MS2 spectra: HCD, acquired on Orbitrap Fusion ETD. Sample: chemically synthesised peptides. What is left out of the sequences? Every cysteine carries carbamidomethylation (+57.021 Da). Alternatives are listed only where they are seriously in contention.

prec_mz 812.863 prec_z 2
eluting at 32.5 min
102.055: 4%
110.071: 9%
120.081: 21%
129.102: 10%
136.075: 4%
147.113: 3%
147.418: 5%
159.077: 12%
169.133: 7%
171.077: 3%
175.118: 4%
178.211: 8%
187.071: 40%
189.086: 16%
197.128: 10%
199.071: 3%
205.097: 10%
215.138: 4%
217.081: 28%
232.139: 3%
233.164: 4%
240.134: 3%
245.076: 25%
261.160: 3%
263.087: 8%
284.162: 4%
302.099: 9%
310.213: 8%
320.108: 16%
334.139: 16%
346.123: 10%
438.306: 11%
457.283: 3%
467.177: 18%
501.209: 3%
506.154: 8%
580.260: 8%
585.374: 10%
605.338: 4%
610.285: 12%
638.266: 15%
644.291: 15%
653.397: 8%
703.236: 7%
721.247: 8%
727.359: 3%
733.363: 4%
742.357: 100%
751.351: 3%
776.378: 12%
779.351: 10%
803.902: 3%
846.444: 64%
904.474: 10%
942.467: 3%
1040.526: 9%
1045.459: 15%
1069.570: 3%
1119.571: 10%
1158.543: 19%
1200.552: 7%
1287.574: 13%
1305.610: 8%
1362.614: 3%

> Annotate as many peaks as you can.
102.055: immonium E, 120.081: immonium F, 189.086: a2, 199.071: b2-H2O, 217.081: b2, 245.076: y2-H2O, 263.087: y2, 302.099: y3-H2O, 310.213: int(PVL), 320.108: y3, 334.139: int(FGE), 346.123: b3, 438.306: int(KPVL), 457.283: int(PVLF), 467.177: y4, 506.154: b4, 580.260: y5, 703.236: b6-H2O, 721.247: b6, 776.378: y7, 904.474: y8, 1045.459: b9, 1119.571: y10, 1158.543: b10, 1305.610: b11

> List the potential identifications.
1) SEECSQKPVLFGED (confidence 0.99)

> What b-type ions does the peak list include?
b2, b3, b4, b6, b9, b10 and b11.